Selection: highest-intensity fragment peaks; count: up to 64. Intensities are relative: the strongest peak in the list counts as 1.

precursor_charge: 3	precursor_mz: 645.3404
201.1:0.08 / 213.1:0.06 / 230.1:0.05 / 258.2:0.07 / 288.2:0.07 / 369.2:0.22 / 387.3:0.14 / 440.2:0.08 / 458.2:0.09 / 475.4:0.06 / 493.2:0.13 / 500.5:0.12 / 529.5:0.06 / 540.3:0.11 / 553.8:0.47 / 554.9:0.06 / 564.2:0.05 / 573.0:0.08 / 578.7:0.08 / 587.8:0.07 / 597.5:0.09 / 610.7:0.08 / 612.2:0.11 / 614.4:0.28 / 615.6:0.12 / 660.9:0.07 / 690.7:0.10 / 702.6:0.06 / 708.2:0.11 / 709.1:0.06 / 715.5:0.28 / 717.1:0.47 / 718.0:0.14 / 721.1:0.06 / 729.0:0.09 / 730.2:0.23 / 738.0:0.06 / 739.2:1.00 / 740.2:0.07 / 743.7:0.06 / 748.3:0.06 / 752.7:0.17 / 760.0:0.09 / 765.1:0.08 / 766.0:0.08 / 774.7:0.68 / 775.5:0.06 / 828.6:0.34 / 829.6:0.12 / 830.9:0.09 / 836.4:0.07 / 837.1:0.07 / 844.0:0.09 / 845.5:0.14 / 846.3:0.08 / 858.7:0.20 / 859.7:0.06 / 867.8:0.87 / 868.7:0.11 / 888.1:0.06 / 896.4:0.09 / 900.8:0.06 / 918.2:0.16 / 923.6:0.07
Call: VTWAPPSSIELTNLLVR + a calcium ion in place of two protons (+37.947 Da) (site open)
Chance of being right: 90%
Interpreted peaks: 500.5 y(4), 614.4 y(5), 715.5 y(6), 828.6 y(7), 690.7 y(12)(2+), 739.2 y(13)(2+), 867.8 y(15)(2+), 918.2 y(16)(2+), 201.1 b(2), 458.2 b(4), 553.8 b(10)(2+), 660.9 b(12)(2+), 830.9 b(15)(2+), 597.5 y(5)-NH3, 730.2 y(13)-H2O(2+), 858.7 y(15)-H2O(2+), 440.2 b(4)-H2O, 369.2 b(3)-H2O or y(3)-H2O, 387.3 y(3) or b(3), 774.7 y(14)(2+) or b(14)(2+), 829.6 y(7)+i

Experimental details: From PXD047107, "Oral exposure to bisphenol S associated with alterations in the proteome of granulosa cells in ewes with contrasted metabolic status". Organism of origin: Ovis aries. The study examines how chronic oral bisphenol S exposure (0 or 50 µg/kg/day) affects the granulosa cell proteome of ewes on restricted or well-fed diets, in a 2x2 design with 4 pooled biological replicates per group. Experimental condition: strain: Ile-de-France; material: granulosa cells from preovulatory follicles; fraction: gel band 1. For digestion, trypsin was used. Instrument: LTQ Orbitrap Velos. Expect fragment mass errors of up to 0.5 m/z.